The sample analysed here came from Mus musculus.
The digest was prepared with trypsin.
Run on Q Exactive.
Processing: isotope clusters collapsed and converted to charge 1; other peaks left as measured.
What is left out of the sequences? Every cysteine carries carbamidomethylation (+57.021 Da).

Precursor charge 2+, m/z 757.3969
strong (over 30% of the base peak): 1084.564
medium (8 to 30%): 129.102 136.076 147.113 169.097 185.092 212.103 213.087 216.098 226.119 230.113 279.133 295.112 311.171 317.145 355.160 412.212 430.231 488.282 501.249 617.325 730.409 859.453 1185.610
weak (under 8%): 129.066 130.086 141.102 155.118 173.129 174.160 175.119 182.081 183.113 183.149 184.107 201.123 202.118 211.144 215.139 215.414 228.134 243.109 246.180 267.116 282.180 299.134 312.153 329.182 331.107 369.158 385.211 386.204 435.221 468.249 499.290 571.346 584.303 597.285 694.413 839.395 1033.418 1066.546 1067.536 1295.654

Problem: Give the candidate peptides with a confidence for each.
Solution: LSQTPQELENQVK
Assignment confidence: almost certain

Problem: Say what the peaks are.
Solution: 147.113 is y1 | 246.180 is y2 | 488.282 is y4 | 617.325 is y5 | 730.409 is y6 | 859.453 is y7 | 1084.564 is y9 | 1185.610 is y10 | 201.123 is b2 | 329.182 is b3 | 430.231 is b4 | 129.102 is y1-18 | 130.086 is y1-17 | 1066.546 is y9-18 | 1067.536 is y9-17 | 584.303 is y10-18^2 | 1295.654 is y11-18 | 183.113 is b2-18 | 311.171 is b3-18 | 312.153 is b3-17 | 173.129 is a2 | 202.118 is QT-28 internal | 212.103 is QT-18 internal | 216.098 is SQ internal | 226.119 is PQ internal | 228.134 is QV internal | 230.113 is QT internal | 243.109 is NQ internal | 299.134 is SQT-18 internal | 317.145 is SQT internal | 355.160 is PQE internal | 468.249 is PQEL internal | 597.285 is PQELE internal